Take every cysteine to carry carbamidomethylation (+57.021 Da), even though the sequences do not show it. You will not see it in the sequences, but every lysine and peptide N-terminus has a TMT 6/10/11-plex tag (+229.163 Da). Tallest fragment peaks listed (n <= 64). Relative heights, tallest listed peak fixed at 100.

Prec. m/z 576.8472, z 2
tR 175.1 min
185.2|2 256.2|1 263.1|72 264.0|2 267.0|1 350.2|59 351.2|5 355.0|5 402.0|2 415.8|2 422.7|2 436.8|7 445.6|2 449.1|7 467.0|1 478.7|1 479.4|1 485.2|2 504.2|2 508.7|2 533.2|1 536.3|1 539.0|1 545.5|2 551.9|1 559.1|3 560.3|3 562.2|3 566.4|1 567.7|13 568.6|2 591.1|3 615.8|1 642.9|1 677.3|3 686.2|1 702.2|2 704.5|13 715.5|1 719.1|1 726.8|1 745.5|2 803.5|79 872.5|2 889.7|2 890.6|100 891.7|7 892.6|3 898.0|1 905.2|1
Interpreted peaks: y2+ +PF at 263.1; y3+ +S at 350.2; y4+ +V at 449.1; y5+ +L at 562.2; b4+ at 704.5; b5+ +V at 803.5; b6+ +S at 890.6; b6-H2O+ at 872.5; precursor-H2O++ at 567.7; y3+ isotope at 351.2; b6+ isotope at 891.7
Suggested sequence: TLFLVSPF (98%)
Mods: only the fixed ones | Elemental formula: C55[13C]4H90N9[15N]O13 | Theoretical neutral mass: 1151.6793 Da | Protein: Phosphoglycerate-bisphosphoglycerate mutase (PAPYR_149, A0ABQ8UUZ8) | Protein positions: 149-156 | Taxon: Paratrimastix pyriformis | Precursor neutral mass: 1151.680 Da | Stretches of unproven order: T1-F3, P7-F8

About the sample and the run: Derived from Paratrimastix pyriformis. Proteins were cut into peptides with trypsin. Setup: Orbitrap Fusion, CID. Fragment masses are of low resolution, good to about 0.5 m/z.